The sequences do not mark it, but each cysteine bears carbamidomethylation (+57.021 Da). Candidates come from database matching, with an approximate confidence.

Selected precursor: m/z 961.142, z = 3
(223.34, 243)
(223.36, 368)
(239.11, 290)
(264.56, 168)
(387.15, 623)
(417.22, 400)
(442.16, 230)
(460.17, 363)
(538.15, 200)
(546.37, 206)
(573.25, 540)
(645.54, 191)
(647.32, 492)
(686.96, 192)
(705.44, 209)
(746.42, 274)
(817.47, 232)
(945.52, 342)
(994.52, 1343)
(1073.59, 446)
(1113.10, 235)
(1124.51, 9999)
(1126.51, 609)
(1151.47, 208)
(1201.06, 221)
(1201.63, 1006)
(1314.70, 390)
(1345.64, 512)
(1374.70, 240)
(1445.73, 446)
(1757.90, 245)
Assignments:
417.22: y3 +NQR
1124.51: y9
387.15: b4
1345.64: b13
1757.90: b17
1374.70: y25-H2O++
Peptide matches:
- DAEAFLGEAVDRAVITVPAYFNDNQR (tentative)
Observed mass: 2880.404 Da

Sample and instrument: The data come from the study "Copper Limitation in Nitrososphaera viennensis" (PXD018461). Origin (species): Nitrososphaera viennensis EN76. The sample: strain: EN76; material: cells; treatment: copper limitation (TETA chelator); time: 13 days; extract: TRIzol protein extract. Proteins were cut into peptides with trypsin. The data come from Q Exactive Plus. Where isotope peaks gave a fragment's charge, it was converted to its singly charged m/z.